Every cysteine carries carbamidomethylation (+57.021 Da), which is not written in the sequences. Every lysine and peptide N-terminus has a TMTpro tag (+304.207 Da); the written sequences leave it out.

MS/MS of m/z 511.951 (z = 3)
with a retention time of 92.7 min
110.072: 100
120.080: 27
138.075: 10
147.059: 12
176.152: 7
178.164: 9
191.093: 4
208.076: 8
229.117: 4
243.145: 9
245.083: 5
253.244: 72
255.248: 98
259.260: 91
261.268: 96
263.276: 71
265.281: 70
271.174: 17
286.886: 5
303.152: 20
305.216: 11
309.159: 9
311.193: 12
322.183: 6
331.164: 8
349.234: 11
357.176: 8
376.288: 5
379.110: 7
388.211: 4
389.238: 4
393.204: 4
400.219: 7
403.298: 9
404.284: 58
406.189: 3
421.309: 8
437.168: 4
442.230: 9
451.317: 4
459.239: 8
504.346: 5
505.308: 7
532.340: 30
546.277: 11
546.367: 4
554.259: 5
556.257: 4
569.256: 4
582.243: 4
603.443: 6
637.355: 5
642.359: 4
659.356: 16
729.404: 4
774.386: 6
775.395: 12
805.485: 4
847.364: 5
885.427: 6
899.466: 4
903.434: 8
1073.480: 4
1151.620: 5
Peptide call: VQVEDLSHFR
Confidence: very high
Other contenders: none
Chemical formula: C62[13C]7H109N17[15N]2O20
Matched intensity: 28%
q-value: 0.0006
Observed mass: 1532.831 Da
Stretches of unproven order: F9-R10
Peak labels:
110.07 Imm-H
120.08 Imm-F
305.22 whole tag
322.18 y2
357.18 QVE internal
376.29 a1
404.28 b1
459.24 y3
504.35 a2
532.34 b2
546.28 y4
659.36 y5
774.39 y6
885.43 y7-H2O
903.43 y7

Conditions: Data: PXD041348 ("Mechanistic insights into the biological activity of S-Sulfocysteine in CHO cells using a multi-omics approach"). Taxonomy: Cricetulus griseus. Conditions of this sample: run type: fraction series; strain: CHO-K1 GS; material: cells; extract: tryptic peptides, high pH reversed-phase fraction; fraction: fraction 2. Protease for the digest: trypsin. MS used: timsTOF Pro.